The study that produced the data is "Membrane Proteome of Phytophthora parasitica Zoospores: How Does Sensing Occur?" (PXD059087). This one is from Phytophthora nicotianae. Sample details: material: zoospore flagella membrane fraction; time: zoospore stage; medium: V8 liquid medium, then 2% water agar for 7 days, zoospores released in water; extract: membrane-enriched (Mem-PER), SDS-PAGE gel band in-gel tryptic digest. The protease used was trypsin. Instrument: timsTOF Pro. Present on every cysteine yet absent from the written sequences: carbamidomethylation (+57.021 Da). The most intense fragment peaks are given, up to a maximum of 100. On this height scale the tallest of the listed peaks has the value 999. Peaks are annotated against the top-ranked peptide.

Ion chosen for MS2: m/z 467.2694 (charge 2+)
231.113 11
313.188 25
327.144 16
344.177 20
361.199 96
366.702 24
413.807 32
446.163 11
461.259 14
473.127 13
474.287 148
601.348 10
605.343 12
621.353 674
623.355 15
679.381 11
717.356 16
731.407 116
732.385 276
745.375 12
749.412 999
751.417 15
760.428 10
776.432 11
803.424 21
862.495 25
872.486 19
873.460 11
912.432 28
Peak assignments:
| m/z | ion |
|---|---|
| 313.188 | b3 |
| 344.177 | y2-NH3 |
| 361.199 | y2 |
| 474.287 | y3 |
| 621.353 | y4 |
| 732.385 | y5-NH3 |
| 749.412 | y5 |
| 862.495 | y6 |
Peptide matches:
1. ALQFIWR | almost certain
Calculated mass: 932.5232 Da
Cleavages seen: 5 of 6
Observed mass: 932.524 Da